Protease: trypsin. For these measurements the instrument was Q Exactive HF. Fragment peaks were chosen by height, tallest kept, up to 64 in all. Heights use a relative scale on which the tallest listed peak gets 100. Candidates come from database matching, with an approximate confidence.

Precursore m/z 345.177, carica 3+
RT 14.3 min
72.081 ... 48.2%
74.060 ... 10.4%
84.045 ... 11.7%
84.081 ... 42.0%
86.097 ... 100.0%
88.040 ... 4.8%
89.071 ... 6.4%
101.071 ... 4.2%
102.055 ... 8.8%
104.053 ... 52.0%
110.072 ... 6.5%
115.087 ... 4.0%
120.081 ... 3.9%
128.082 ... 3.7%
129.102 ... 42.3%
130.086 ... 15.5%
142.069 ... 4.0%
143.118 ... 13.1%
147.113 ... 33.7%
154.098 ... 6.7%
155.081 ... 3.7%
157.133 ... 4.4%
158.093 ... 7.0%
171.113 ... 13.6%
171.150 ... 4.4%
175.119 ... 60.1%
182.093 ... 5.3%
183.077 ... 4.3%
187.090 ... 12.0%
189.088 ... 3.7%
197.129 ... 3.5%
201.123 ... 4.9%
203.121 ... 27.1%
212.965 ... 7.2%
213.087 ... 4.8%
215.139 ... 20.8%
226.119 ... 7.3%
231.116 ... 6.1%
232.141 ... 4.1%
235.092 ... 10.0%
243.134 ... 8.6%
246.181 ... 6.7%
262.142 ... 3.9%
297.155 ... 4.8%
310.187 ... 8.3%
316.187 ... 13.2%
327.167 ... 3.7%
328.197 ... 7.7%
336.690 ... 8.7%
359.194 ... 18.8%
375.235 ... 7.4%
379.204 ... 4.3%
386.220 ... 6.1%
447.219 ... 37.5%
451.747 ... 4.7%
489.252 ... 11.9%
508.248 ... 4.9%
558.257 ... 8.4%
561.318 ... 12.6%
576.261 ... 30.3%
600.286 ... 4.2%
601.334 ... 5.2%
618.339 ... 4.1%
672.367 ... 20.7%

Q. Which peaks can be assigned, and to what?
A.
- imm. V, 72.081
- y1^2, 74.060
- imm. K-NH3, 84.081
- imm. D, 88.040
- imm. M, 104.053
- y1-H2O, 129.102
- y1-NH3, 130.086
- y1, 147.113
- a2, 235.092
- y2, 262.142
- y6^2, 336.690
- y3, 359.194
- y7^2, 386.220
- y8^2, 451.747
- y5, 601.334
- y6, 672.367

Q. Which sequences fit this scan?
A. {"MMVANKPDK": 0.99}

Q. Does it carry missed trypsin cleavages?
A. It has none.

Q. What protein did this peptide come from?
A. Sorting nexin-2 (SNX2, Q2TBW7), residues 434 to 442.

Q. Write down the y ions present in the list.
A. y1, y2, y3, y5, y6, y7 and y8.